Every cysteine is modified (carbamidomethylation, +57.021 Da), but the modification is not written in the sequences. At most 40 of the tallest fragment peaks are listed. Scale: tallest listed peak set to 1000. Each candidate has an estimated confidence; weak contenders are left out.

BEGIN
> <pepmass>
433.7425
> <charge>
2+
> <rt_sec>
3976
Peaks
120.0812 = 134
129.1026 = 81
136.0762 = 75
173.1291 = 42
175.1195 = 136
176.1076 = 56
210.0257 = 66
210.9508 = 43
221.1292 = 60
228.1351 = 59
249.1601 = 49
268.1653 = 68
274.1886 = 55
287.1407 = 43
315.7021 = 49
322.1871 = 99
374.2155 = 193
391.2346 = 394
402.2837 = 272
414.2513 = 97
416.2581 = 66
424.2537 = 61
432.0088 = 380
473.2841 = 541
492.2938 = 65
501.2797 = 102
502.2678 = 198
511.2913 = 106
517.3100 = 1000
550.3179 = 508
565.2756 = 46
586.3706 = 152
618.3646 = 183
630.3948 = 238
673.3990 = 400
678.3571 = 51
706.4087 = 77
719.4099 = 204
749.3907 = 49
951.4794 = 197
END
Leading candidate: FTVQPFK, strong
Modified residues: none
Precursor error: +0.8 ppm
Intensity explained: 20%
Bonds covered: 3 of 6
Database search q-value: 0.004
Observed mass: 865.470 Da
Residues whose order the peaks leave open: V3-Q4, P5-K7
Peak labels:
| m/z | ion |
|---|---|
| 120.0812 | imm. F |
| 129.1026 | y1-H2O |
| 221.1292 | a2 |
| 391.2346 | y3 |
| 501.2797 | y4-H2O |
| 502.2678 | y4-NH3 |
| 618.3646 | y5 |
| 719.4099 | y6 |

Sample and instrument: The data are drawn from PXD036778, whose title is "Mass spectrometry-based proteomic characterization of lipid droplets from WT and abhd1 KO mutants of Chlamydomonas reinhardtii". Origin (species): Chlamydomonas reinhardtii. Sample conditions: material: isolated lipid droplets; treatment: nitrogen starvation; genotype: abhd1-2 knockout. The proteins were cleaved with trypsin. Tandem mass spectra were obtained on Q Exactive HF.